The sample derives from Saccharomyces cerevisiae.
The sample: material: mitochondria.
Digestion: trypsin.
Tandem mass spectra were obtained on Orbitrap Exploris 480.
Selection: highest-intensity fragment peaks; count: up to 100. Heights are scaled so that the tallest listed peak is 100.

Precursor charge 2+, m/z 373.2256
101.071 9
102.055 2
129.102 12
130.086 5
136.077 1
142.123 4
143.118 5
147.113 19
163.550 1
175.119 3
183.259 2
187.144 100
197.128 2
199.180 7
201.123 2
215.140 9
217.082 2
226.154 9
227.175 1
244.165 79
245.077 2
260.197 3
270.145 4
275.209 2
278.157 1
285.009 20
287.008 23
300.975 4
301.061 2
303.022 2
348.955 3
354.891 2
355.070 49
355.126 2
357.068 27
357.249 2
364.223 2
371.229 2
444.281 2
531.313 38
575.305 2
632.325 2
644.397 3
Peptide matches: {"TISSIPK": "almost certain"}
Chemical formula: C33H60N8O11
Monoisotopic mass: 744.4382 Da
Backbone bonds with an ion: 6 of 6
From protein: Holocytochrome-c synthase (CYC3, P06182)
Residues: 78-84
Order not fixed by the main ion series: none
Ions assigned:
187.14  a2
244.17  y2
531.31  y5
147.11  y1
129.10  y1-H2O
226.15  y2-H2O
215.14  b2
130.09  y1-NH3
644.40  y6
357.25  y3
197.13  b2-H2O
364.22  parent-H2O^2
201.12  internal-IS
444.28  y4